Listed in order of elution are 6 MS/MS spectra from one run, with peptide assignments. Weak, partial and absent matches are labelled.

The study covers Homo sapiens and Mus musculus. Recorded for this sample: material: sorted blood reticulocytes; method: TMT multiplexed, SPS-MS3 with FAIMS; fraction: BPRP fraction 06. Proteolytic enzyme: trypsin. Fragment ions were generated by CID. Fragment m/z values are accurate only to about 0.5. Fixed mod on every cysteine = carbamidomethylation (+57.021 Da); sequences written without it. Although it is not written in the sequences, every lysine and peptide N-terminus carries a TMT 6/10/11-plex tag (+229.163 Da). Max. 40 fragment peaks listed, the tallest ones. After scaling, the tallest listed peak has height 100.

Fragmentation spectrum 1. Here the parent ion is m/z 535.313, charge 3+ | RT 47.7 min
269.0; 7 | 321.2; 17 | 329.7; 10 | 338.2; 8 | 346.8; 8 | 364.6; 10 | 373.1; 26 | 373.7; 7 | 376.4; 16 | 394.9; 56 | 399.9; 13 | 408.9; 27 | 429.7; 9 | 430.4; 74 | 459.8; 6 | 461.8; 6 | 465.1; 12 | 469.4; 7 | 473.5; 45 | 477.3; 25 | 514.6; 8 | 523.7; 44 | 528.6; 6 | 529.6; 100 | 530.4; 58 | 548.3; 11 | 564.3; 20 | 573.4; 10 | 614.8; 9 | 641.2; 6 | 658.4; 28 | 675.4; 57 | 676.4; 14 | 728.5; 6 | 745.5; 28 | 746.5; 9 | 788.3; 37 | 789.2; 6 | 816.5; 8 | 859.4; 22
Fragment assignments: nothing assigned
Best match: not identified

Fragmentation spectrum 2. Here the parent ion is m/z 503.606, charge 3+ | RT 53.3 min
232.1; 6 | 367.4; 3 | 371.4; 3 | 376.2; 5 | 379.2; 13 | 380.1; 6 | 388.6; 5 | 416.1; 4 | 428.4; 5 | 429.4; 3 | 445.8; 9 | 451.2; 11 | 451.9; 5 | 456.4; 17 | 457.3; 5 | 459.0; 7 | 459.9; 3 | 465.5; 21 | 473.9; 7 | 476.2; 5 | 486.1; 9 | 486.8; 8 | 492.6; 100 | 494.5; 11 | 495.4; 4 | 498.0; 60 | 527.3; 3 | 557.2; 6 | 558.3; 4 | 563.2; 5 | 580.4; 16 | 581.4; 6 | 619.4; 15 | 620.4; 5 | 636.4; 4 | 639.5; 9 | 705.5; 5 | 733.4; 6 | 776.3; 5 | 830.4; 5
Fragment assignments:
b6 2+ 465.5
b2 or b6-H2O 2+ 456.4
y5 580.4
b3 619.4
y3 379.2
b9 2+ 639.5
y8 2+ 445.8
b4 733.4
y2 232.1
y5 isotope 581.4
a2 428.4
y4-NH3 476.2
b5 830.4
b3 isotope 620.4
y5-NH3 563.2
y7 2+ 388.6
y7 776.3
y9 2+ 527.3
Best match: LLYNN[Ammonia-loss]VSNFGR
Match confidence: 70%
Close rivals: none of these - 30%

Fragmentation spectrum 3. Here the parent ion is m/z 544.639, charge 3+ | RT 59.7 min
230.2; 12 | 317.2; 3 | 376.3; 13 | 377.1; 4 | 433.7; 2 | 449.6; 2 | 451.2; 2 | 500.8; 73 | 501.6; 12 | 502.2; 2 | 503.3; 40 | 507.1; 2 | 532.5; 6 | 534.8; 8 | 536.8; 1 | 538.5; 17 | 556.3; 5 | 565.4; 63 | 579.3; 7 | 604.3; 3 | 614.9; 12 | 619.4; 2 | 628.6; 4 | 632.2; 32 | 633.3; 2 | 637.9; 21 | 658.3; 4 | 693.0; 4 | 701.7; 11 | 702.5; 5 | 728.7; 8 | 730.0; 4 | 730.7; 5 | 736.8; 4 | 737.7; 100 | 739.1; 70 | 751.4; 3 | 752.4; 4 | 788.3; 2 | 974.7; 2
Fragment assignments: nothing assigned
Best match: no confident match

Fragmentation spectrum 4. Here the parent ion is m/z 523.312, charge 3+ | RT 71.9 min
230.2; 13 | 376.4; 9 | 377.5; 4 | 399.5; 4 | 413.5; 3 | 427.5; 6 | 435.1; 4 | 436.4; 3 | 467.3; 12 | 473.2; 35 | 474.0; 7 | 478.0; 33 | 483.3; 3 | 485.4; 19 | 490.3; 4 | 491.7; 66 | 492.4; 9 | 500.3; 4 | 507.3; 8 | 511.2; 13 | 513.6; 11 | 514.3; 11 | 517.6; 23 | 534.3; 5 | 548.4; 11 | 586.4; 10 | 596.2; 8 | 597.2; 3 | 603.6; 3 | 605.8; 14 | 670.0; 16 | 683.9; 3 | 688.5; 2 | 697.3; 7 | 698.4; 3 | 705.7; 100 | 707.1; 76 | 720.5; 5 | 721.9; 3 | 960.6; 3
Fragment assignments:
b6 2+ 491.7
y2 473.2
parent-H2O 3+ 517.6
b7 2+ 548.4
y3 586.4
y1 376.4
y8 2+ 596.2
y4-NH3 720.5
b2 490.3
b3 603.6
Best match: FLLNNEIPK + a sodium ion in place of a proton (+21.982 Da) (site open)
Match confidence: 40%
Close rivals: none of these - 60%

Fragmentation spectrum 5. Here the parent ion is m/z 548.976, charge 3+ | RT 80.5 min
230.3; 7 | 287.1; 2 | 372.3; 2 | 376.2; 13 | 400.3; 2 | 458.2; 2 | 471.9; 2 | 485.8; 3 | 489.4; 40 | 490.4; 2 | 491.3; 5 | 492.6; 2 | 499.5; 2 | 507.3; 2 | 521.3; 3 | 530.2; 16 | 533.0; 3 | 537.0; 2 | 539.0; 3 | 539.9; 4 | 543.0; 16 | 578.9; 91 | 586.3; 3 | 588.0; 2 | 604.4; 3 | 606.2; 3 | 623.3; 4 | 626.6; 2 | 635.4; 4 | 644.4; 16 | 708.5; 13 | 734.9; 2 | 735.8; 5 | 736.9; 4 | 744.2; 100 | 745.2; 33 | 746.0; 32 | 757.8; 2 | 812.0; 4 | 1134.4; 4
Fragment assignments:
b9 2+ 578.9
y2 489.4
parent-H2O 3+ 543.0
y8 2+ 530.2
y1 376.2
y9 2+ 623.3
b10 2+ 635.4
y8-H2O 2+ 521.3
b3 586.3
y2 isotope 490.4
b2 400.3
b1 287.1
Best match: GLWGSAFADIK, carrying a sodium ion in place of a proton (+21.982 Da) at an undetermined site
Match confidence: 80%
Close rivals: NLM[Oxidation]AAHSADLK - 5%

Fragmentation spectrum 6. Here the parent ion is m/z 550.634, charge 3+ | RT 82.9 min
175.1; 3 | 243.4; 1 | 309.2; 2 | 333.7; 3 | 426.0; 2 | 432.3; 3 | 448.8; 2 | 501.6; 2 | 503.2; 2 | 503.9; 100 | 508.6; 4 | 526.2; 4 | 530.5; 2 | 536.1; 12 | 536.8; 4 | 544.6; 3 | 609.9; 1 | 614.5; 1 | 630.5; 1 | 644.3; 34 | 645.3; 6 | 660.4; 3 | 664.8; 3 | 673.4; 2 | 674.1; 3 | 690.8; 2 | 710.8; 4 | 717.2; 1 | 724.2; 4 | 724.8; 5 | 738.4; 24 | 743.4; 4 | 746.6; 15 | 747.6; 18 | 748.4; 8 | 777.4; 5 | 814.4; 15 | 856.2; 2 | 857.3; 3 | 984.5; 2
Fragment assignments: nothing assigned
Best match: no confident match